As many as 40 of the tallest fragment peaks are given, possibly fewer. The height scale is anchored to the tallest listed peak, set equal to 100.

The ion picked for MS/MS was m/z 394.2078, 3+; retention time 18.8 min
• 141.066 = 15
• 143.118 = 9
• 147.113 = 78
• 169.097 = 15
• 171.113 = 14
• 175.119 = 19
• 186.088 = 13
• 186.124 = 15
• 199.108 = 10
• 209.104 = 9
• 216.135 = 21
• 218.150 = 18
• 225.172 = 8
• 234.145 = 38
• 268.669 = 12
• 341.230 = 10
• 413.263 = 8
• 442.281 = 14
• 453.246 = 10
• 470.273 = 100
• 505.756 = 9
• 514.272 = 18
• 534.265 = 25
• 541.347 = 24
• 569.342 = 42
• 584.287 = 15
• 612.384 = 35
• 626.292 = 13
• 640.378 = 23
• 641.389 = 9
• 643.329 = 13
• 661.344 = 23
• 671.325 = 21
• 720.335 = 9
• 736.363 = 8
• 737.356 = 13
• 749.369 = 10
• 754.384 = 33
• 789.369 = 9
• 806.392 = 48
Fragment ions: 147.113 -> y1, 234.145 -> y2, 754.384 -> y6, 534.265 -> y10^2+, 216.135 -> y2-H2O, 171.113 -> b2, 737.356 -> y6-NH3, 186.088 -> internal GGA, 199.108 -> y3^2+, 143.118 -> a2, 505.756 -> y9^2+
Leading candidate: IGGAQNRSYSK (confidence 0.99)
Theoretical neutral mass: 1179.5996 Da; Precursor error: +1.6 ppm; Share of listed intensity explained: 31%; Protein match: Macrophage migration inhibitory factor (MIF, F6S243); Position in protein: 68-78; Order not fixed by the main ion series: G3-Q5, N6-S8
Likely co-fragmented peptide: RIAEVAK (2+, m/z 393.75): 218.150 -> y2, 341.230 -> b3, 470.273 -> b4, 569.342 -> b5, 640.378 -> b6

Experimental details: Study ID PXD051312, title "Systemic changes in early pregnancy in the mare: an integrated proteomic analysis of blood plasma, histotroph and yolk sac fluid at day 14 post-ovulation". The biological material was derived from Equus caballus. The sample was digested using trypsin. Fragment ions were generated by HCD.